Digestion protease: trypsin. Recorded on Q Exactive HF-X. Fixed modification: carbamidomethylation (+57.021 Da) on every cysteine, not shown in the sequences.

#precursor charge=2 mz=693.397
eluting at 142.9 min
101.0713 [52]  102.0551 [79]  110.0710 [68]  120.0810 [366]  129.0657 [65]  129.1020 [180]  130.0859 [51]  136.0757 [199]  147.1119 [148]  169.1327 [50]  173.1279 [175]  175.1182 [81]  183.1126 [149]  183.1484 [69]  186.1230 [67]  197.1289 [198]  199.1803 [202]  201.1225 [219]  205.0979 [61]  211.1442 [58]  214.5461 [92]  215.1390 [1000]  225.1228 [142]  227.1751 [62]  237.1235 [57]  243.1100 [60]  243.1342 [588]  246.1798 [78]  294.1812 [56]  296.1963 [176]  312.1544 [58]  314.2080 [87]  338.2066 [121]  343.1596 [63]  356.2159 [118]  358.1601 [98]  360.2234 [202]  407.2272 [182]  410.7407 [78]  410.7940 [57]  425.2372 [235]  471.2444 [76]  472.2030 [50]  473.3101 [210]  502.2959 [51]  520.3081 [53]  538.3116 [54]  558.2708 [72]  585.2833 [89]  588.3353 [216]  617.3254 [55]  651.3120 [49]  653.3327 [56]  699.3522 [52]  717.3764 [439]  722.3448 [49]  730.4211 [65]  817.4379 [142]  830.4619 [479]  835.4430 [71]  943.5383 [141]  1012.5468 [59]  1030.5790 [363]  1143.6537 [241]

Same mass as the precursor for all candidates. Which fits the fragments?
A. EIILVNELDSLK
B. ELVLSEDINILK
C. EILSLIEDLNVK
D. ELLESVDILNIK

Option C, EILSLIEDLNVK. Looking at matched b and y ions, we get 5 for A, 3 for B, 12 for C and 6 for D.

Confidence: 0.99
Matched peaks: 102.0551 = a1, 129.1020 = y1-H2O, 130.0859 = y1-NH3, 147.1119 = y1, 173.1279 = int(LS-CO), 183.1126 = int(LS-H2O), 199.1803 = int(IL-CO), 201.1225 = int(LS), 215.1390 = a2, 225.1228 = b2-H2O, 227.1751 = int(IL), 243.1342 = b2, 246.1798 = y2, 296.1963 = int(ILS-H2O), 314.2080 = int(ILS), 338.2066 = b3-H2O, 343.1596 = int(DLN), 356.2159 = b3, 358.1601 = int(IED), 360.2234 = y3, 407.2272 = y7-NH3^2, 425.2372 = b4-H2O, 471.2444 = int(LIED), 472.2030 = int(EDLN), 473.3101 = y4, 588.3353 = y5, 717.3764 = y6, 830.4619 = y7, 943.5383 = y8, 1030.5790 = y9, 1143.6537 = y10